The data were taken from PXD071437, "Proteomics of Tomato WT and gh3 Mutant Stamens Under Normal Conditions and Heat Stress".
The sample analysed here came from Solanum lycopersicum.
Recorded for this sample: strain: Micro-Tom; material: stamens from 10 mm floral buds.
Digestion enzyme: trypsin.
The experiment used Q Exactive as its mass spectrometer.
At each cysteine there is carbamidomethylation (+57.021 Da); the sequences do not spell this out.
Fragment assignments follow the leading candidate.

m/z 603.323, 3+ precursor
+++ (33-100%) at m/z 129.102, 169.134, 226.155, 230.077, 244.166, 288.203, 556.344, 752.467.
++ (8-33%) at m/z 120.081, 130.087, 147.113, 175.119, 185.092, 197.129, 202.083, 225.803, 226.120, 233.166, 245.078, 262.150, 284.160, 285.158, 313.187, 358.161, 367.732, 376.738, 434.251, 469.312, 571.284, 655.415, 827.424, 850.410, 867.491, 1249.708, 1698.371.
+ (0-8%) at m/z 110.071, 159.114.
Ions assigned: 147.11 is y1; 244.17 is y2; 469.31 is y4; 556.34 is y5; 655.42 is y6; 752.47 is y7; 376.74 is y7(2+); 867.49 is y8; 434.25 is y8(2+); 1249.71 is y12; 230.08 is b2; 129.10 is y1-H2O; 130.09 is y1-NH3; 226.16 is y2-H2O; 367.73 is y7-H2O(2+); 202.08 is a2; 169.13 is int(PV-CO); 185.09 is int(SP); 197.13 is int(PV); 284.16 is int(PVS); 313.19 is int(SKP)
Call: NDNSKPVSVDPVSPKPK
Certainty: 99%
Modifications: none; Monoisotopic mass: 1806.9476 Da; Share of listed intensity explained: 74%; Bonds covered: 9 of 16; Protein's organism: Solanum lycopersicum; Precursor neutral mass: 1806.947 Da; Order taken from the database: N1-D2, N3-K5, P6-V9, P14-K15